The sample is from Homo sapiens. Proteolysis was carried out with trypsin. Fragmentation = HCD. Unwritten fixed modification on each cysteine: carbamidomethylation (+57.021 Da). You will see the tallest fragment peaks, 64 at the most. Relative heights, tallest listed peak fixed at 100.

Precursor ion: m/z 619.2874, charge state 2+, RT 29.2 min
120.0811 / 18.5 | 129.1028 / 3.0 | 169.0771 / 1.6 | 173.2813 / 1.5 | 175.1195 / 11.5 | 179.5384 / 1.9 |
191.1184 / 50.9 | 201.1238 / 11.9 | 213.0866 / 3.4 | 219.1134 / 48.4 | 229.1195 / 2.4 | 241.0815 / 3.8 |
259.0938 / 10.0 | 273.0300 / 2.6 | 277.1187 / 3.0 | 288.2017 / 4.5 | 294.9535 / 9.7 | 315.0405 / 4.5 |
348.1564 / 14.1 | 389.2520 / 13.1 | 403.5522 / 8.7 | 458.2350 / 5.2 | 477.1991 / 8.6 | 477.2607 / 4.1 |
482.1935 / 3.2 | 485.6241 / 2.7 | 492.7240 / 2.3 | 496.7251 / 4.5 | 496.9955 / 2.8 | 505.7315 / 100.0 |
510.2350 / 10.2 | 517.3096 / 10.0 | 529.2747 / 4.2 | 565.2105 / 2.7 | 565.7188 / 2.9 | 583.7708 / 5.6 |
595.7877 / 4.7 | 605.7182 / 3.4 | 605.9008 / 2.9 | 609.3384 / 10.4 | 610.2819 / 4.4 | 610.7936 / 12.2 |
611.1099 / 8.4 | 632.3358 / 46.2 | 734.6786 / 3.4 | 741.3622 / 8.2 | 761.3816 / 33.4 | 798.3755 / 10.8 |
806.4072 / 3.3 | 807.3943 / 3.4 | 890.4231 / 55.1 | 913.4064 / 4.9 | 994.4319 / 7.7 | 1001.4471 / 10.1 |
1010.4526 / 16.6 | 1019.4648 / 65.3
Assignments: 175.12 -> y1+ +R, 288.20 -> y2+ +I, 389.25 -> y3+ +T, 517.31 -> y4+ +Q, 632.34 -> y5+ +N(deam), 761.38 -> y6+ +E, 890.42 -> y7+ +E, 1019.46 -> y8+ +E, 510.24 -> y8++, 583.77 -> y9++ +F, 219.11 -> b2+ +AF, 348.16 -> b3+ +E, 477.20 -> b4+ +E, 1001.45 -> y8-H2O+, 191.12 -> a2+, 610.28 -> precursor-H2O++, 241.08 -> internal EE-H2O, 259.09 -> internal EE, 277.12 -> internal FE, 120.08 -> imm. F
Top candidate: AFEEEN(deam)QTIR
Certainty: 0.95
Formula: C52H80N14O21 | Mass error: -1.6 ppm | Bonds covered: 9 of 9 | From protein: Probable G-protein coupled receptor 156 (GPR156, Q8NFN8) | Species: Homo sapiens | Precursor neutral mass: 1236.560 Da | Order not fixed by the main ion series: none